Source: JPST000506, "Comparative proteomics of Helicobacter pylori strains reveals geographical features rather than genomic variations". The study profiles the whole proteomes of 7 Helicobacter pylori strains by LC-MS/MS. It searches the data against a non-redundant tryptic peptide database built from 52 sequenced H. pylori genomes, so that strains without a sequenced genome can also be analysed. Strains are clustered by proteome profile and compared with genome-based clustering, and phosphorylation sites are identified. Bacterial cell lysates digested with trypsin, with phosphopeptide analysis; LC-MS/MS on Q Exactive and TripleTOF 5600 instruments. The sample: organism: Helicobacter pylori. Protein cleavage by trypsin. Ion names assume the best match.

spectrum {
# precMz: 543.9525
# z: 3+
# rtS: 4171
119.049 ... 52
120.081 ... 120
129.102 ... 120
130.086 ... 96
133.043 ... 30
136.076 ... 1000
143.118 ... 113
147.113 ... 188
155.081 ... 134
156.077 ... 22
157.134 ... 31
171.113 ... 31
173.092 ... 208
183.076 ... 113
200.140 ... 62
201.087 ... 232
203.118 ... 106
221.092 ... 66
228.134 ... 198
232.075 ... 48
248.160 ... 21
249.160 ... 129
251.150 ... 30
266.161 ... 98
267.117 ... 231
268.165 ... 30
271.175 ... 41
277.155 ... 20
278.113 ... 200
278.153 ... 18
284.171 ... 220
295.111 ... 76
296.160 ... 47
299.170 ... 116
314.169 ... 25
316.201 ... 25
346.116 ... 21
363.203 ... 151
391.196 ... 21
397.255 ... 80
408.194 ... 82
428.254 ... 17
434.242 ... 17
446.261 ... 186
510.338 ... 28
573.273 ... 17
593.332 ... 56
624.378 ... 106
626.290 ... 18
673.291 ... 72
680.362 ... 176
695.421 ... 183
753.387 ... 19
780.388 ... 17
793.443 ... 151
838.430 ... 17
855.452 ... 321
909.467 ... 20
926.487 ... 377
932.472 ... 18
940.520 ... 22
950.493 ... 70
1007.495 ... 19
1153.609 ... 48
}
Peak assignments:
y1 +K	147.11
y2 +H	284.17
y3 +L	397.26
y4 +L	510.34
y5 +N	624.38
y6 +A	695.42
y7 +C(+57.02)	855.45
y8 +A	926.49
y11 +GGI	1153.61
b2 +EA	201.09
b3 +L	314.17
y1-H2O	129.10
y1-NH3	130.09
y2-H2O	266.16
y7-NH3	838.43
y8-NH3	909.47
b2-H2O	183.08
b3-H2O	296.16
a2	173.09
int. GI-CO	143.12
int. GI	171.11
int. NL-CO	200.14
int. YG	221.09
int. NL	228.13
int. AC(+57.02)	232.08
int. LY-CO	249.16
int. LH	251.15
int. LY	277.16
int. YGG	278.11
int. ANL	299.17
int. C(+57.02)AN	346.12
int. LYGG	391.20
immonium C(cam)	133.04
immonium Y	136.08
Best hit: EALYGGIAC(+57.02)ANLLHK
Match confidence: 0.99
Could also be: none found
Chemical formula: C72H116N20O21S; Mass error: +0.7 ppm; Explained intensity: 70%; Cleavages seen: 11 of 14; Neutral mass: 1628.836 Da; Order not fixed by the main ion series: E1-A2, G5-I7